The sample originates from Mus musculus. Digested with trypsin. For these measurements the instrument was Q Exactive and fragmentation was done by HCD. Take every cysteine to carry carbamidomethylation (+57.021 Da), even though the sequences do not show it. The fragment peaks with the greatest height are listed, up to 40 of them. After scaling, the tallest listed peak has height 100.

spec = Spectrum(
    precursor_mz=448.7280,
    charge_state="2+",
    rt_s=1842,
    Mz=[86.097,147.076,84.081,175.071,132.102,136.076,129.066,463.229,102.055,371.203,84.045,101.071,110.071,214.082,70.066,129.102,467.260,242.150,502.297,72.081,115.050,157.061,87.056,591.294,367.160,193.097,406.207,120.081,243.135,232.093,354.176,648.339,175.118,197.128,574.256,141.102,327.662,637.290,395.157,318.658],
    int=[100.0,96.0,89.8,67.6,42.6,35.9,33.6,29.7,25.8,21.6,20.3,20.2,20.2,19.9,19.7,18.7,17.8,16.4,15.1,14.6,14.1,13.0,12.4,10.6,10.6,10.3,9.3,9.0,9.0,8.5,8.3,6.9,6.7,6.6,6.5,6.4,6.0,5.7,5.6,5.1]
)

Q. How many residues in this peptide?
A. It contains 7 residues.

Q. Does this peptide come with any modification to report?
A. Yes, it carries a diglycine remnant of ubiquitin on K5.

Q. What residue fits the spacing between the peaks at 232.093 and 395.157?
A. They sit 163.064 apart, and that matches tyrosine (Y) (residue mass 163.063).

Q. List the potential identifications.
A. SSGYK(gg)QI
Estimated probability: 0.99

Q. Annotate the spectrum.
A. immonium Q-NH3 at 84.05, immonium L/I at 86.10, immonium Q at 101.07, y(1) at 132.10, immonium Y at 136.08, a(2) at 147.08, b(2)-H2O at 157.06, b(2) at 175.07, b(3)-H2O at 214.08, b(3) at 232.09, y(2)-H2O at 242.15, y(2)-NH3 at 243.14, a(4) at 367.16, int K(gg)Q at 371.20, b(4) at 395.16, int YK(gg) at 406.21, int GYK(gg) at 463.23, y(3) at 502.30, b(5) at 637.29, y(4)-NH3 at 648.34

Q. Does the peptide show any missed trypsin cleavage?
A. None were missed.

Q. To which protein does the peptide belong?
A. Glucose-6-phosphate exchanger SLC37A2 (Slc37a2, Q9WU81), residues 495 to 501.

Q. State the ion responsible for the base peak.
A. The ion observed at m/z 86.097 is immonium L/I. It represents the immonium ion of leucine or isoleucine.